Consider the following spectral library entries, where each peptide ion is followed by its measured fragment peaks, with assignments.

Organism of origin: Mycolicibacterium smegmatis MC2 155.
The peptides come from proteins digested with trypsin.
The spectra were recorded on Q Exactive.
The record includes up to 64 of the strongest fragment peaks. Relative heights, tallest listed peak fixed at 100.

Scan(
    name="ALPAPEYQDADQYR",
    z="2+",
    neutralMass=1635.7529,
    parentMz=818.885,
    mz=[129.1026,130.0866,136.0759,141.1023,147.1131,155.0816,157.1338,169.0975,169.1338,175.1194,178.0535,183.1131,185.0927,197.1287,199.1080,204.1346,210.0254,213.0868,226.1560,227.1031,239.0778,239.1759,254.1499,257.0883,309.1198,310.2127,326.1451,354.1406,360.2261,401.1281,407.2071,408.1906,413.2773,425.2137,435.2003,436.1827,439.2696,453.2101,457.2781,466.2415,563.3256,566.2944,568.2966,568.7848,642.7787,643.3530,644.3450,652.3060,663.3365,756.4266,767.3352,842.5122,869.5149,895.3882,909.4775,1058.4514,1065.6313,1113.6230,1135.5656,1187.4991,1227.6572,1284.5515,1321.7142,1452.6390],
    h=[18,8,8,18,12,11,9,16,22,12,16,8,7,16,17,22,11,11,7,22,14,8,13,24,7,13,14,43,7,8,7,13,21,19,10,15,11,70,100,16,9,29,13,10,33,45,16,20,10,39,13,15,27,9,8,22,10,25,11,8,8,32,20,7],
    ann=["","","immonium Y","","","","a2","","","y1","","","","","","","","","","","","","","","","","","","","","","","","","","","","","","y3","","","","","y10^2","","","y5","","","y6","","","y7","","y8","","","","y9","","y10","","y12"]
)
Probability correct: 0.99

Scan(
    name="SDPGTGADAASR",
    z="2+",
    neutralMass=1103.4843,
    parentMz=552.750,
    mz=[84.0451,84.0816,86.0971,89.0717,100.0764,101.0715,112.0875,115.0505,115.0869,116.0711,127.0504,127.0869,129.1029,130.0864,131.0816,136.0762,141.0661,147.1129,155.0816,157.0609,157.1339,158.0930,159.0764,175.0716,175.1191,178.0532,185.0923,185.1283,203.0663,212.1031,213.0876,217.1186,218.1502,228.1341,238.1188,244.0923,245.1246,249.1596,256.1287,258.1447,262.1520,269.1245,277.1566,282.1085,333.1909,365.6765,394.1898,404.2258,420.7015,425.2350,433.7102,442.7160,451.7209,481.2069,499.2129,509.3120,519.2540,590.2888,647.3110,730.3608,748.3575,787.3659,805.3794,902.4354],
    h=[14,22,25,8,7,11,10,10,9,8,7,26,19,9,14,10,8,17,79,33,9,10,14,21,39,7,7,8,18,9,8,7,11,8,11,8,9,13,28,14,12,8,7,7,14,10,16,85,7,11,9,74,100,9,7,13,36,25,94,8,47,17,99,22],
    ann=["","","","","","","immonium R-17","","","","","int(PG-28)","","","int(GT-28)","","int(GT-18)","","int(PG)","","","y1-17","int(GT)","a2","y1","","int(DP-28)","","b2","","int(DP)","","","","int(PGT-18)","int(GAD)","y2-17","","int(PGT)","","y2","","","b3-18","y3","y8-18^2","y9-18^2","y4","","","","y10-18^2","y10^2","","int(PGTGAD)","","y5","y6","y7","","y8","y9-18","y9","y10"]
)
Probability correct: 0.99

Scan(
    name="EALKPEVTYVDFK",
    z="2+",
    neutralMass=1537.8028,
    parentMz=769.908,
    mz=[110.0718,120.0812,129.1026,130.0866,133.0861,136.0759,141.0656,143.1180,147.1130,155.0817,157.1336,158.0926,159.0770,169.1335,171.1130,173.0923,175.1194,183.0770,187.0718,187.1440,197.1291,199.1082,201.0872,201.1238,212.1031,213.1602,215.1413,227.1028,233.0958,237.1209,242.1505,242.1864,265.1177,294.1813,300.1553,326.1708,385.2145,409.2085,414.0938,427.2221,434.7486,440.2728,508.2790,536.2666,541.3471,572.2684,590.2848,595.3213,648.2805,665.3080,671.3397,689.3525,710.3442,772.3857,804.3776,811.4455,871.4535,924.4757,1025.5131,1027.5415,1097.5541,1153.5891,1367.7239,1575.8473],
    h=[10,17,100,10,5,15,4,10,13,6,4,3,8,3,4,10,15,5,8,6,4,5,22,3,3,3,3,15,4,3,6,11,5,21,4,14,3,12,4,5,6,3,5,10,5,5,5,4,8,3,5,3,4,4,6,4,3,3,5,4,23,10,4,3],
    ann=["","immonium F","y1-18","y1-17","","immonium Y","","","y1","","","","","","","a2","","b2-18","","","","","b2","","","","","","","","","","","y2","","b6-17^2","","y3","","y7-18^2","","","y4","","","","int(PEVTY)","","","","y5","int(PEVTYV)","","y6","","","y7","","","","y9","","",""]
)
Probability correct: 0.99

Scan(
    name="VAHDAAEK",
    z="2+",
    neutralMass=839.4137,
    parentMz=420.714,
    mz=[60.0565,70.0661,71.0864,72.0817,84.0452,84.0816,85.1018,102.0555,110.0718,129.1025,130.0865,140.1438,143.1180,147.1129,149.0234,171.1128,173.0920,175.1195,181.1087,187.0711,189.9846,201.0870,201.9853,209.1040,210.0253,216.0006,218.9571,219.9955,228.9955,231.0111,234.0103,236.9675,240.1347,247.0061,253.0936,258.1089,258.1458,262.9832,276.1552,286.6852,288.9986,293.0211,306.1201,307.0095,308.1717,312.1761,324.1314,325.0187,335.6616,347.1938,353.6623,371.1799,385.2506,395.1675,418.2284,423.2015,466.2025,494.2395,524.2092,533.2588,595.2510,670.3147],
    h=[2,5,3,21,2,13,1,5,18,12,9,1,9,9,2,2,2,3,2,1,4,2,6,4,1,4,1,6,1,1,3,2,2,1,5,1,2,4,2,4,6,2,2,100,2,3,4,1,16,1,1,7,1,5,3,2,1,1,2,4,1,2],
    ann=["","","","immonium V","immonium E-18","immonium K-17","","immonium E","immonium H","y1-18","y1-17","","a2","y1","","b2","","","","","","","","","","","","","","","","","","","","int(DAA)","y2-18","","y2","","","","","","b3","","int(AHD)","","y6^2","y3","","y7^2","","int(AHDA)","y4","b4","","b5","","y5","","y6"]
)
Probability correct: 0.99

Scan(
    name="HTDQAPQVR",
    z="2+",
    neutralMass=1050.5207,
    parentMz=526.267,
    mz=[73.0642,74.0608,83.0611,84.0452,84.0817,86.0973,87.0559,87.0799,88.0512,88.0766,100.0766,100.0875,101.0716,102.0553,110.0718,112.0877,114.0556,115.0870,116.0709,116.0823,118.0871,120.0812,127.0873,128.0823,129.0663,129.1025,130.0865,136.0760,140.1434,141.1026,147.0763,147.1128,155.0812,156.0768,158.0927,166.0980,169.1703,172.0720,173.1287,175.1194,178.0534,185.0919,185.1283,192.1246,195.0885,203.1030,210.0249,226.1194,239.1142,244.1665,312.1762,341.2184,461.2106,479.3585,482.2742,499.2997,517.2636,553.2342,570.3391,698.3923,813.4180,914.4662,925.4628,1083.0253],
    h=[3,7,5,14,20,19,5,4,7,3,3,5,17,6,100,5,4,6,4,4,3,5,4,5,5,16,11,8,8,4,4,10,4,4,6,7,4,5,3,28,29,5,4,4,5,6,7,8,10,10,4,29,4,8,5,9,19,4,4,8,10,13,3,4],
    ann=["","immonium T","","immonium Q-17","","","","","","","","","immonium Q","","immonium H","immonium R-17","","","","","","","","","","","","","","","","","","","y1-17","","","","","y1","","","","","","","","","b2","","","","","","y4-17","y4","precursor-18^2","b5","y5","y6","y7","y8","",""]
)
Probability correct: 0.99

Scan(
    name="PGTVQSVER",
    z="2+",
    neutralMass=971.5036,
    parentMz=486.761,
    mz=[70.0661,72.0817,74.0610,84.0452,84.0815,86.0973,88.0398,98.0972,101.0716,110.0970,116.0712,127.0870,127.1231,129.1025,130.0869,141.1030,147.1133,155.0816,155.1181,158.0930,159.0774,173.0921,173.1287,175.1192,183.1132,199.1809,200.1396,201.1237,211.1083,212.1410,213.1252,226.1552,228.1345,234.1454,238.1195,242.1508,243.1339,246.1461,252.1354,254.1503,256.1292,260.1606,288.2032,304.1632,306.1621,307.1712,315.1678,341.1831,343.1964,359.2293,361.1829,414.1991,416.2502,469.2791,477.7559,490.2634,514.2658,600.3136,611.3176,618.3208,717.3812,818.4327,857.4431,875.4601],
    h=[100,24,17,19,17,31,6,18,21,9,5,30,4,18,7,4,9,49,16,5,5,5,31,27,10,5,60,4,4,5,4,43,27,9,9,8,4,4,5,31,18,85,25,4,8,4,9,6,4,31,4,6,5,6,4,13,6,4,7,16,10,4,5,17],
    ann=["immonium P","immonium V","immonium T","immonium E-18","","","","","immonium Q","","","a2","","","","","","b2","","y1-17","","","","y1","","","","","","","","","a3","","b3-18","","","","","","b3","","","y2","","","int(VQS)","","","","","","","","precursor-18^2","y4","","y5-18","","y5","y6","y7","y8-18","y8"]
)
Probability correct: 0.99